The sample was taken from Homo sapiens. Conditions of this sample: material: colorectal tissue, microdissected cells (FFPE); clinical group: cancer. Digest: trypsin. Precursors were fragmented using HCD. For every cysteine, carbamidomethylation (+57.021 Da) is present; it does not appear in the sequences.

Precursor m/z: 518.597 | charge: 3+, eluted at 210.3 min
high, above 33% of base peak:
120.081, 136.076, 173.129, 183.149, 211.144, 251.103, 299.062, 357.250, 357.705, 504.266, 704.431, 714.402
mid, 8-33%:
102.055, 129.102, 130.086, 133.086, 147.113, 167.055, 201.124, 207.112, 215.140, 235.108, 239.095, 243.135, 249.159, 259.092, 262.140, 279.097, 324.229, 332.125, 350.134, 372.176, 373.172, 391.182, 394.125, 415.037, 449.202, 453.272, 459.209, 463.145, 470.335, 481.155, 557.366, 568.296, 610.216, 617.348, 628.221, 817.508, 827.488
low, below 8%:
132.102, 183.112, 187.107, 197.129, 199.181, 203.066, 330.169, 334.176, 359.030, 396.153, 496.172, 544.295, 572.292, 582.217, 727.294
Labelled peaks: 147.113 (y1) | 262.140 (y2) | 391.182 (y3) | 504.266 (y4) | 617.348 (y5) | 714.402 (y6) | 357.705 (y6(2+)) | 827.488 (y7) | 279.097 (b2) | 394.125 (b3) | 481.155 (b4) | 628.221 (b5) | 727.294 (b6) | 129.102 (y1-H2O) | 130.086 (y1-NH3) | 373.172 (y3-H2O) | 463.145 (b4-H2O) | 610.216 (b5-H2O) | 251.103 (a2) | 183.149 (internal LP-CO) | 203.066 (internal DS) | 207.112 (internal SF-CO) | 211.144 (internal LP) | 215.140 (internal LE-CO) | 235.108 (internal SF) | 243.135 (internal LE) | 324.229 (internal LPL) | 332.125 (internal DSF-H2O) | 334.176 (internal SFV) | 350.134 (internal DSF) | 449.202 (internal DSFV) | 453.272 (internal PLLE) | 568.296 (internal PLLED) | 102.055 (imm E) | 120.081 (imm F) | 136.076 (imm Y)
Best candidate: DYDSFVLPLLEDK 99%
Modifications: none | Chemical formula: C72H108N14O24 | Matched intensity: 68% | Observed mass: 1552.769 Da | Residues the ladder does not order: D1-Y2